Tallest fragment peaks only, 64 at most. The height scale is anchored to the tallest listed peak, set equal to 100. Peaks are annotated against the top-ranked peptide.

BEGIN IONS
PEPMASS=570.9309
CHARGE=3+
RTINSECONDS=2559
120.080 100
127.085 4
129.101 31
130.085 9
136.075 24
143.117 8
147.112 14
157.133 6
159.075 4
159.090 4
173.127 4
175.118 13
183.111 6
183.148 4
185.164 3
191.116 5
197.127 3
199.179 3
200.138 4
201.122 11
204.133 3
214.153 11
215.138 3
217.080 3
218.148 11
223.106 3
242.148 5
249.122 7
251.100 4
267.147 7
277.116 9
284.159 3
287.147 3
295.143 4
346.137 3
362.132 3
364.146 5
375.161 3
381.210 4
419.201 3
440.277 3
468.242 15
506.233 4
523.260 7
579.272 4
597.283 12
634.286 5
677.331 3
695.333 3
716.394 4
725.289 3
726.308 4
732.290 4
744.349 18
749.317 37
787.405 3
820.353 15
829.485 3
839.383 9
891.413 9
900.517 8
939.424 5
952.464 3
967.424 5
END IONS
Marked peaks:
147.112,y1 +K
218.148,y2 +A
381.210,y3 +Y
468.242,y4 +S
597.283,y5 +E
744.349,y6 +F
891.413,y7 +F
419.201,b3 +FRD
506.233,b4 +S
634.286,b5 +Q
749.317,b6 +D
375.161,b6 2+
820.353,b7 +A
967.424,b8 +F
129.101,y1-H2O
130.085,y1-NH3
200.138,y2-H2O
201.122,y2-NH3
579.272,y5-H2O
287.147,b2-NH3
732.290,b6-NH3
939.424,a8
217.080,internal ES
223.106,internal SY-CO
249.122,internal FE-CO
251.100,internal SY
267.147,internal FF-CO
277.116,internal FE
295.143,internal FF
346.137,internal FES-H2O
364.146,internal FES
120.080,imm(F)
136.075,imm(Y)
Sequence: FRDSQDAFFESYAK
Conf.: 99%
Alternatives: -
Matched intensity: 73%; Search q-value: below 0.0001; Source protein: Ascorbate peroxidase (APX1, B7G384); Protein positions: 228-241; Precursor neutral mass: 1709.771 Da; Residues whose order the peaks leave open: F1-D3

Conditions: The sample comes from Phaeodactylum tricornutum. The sample: material: cells. Enzymatic digestion was performed using trypsin. The instrument in this experiment was Q Exactive Plus.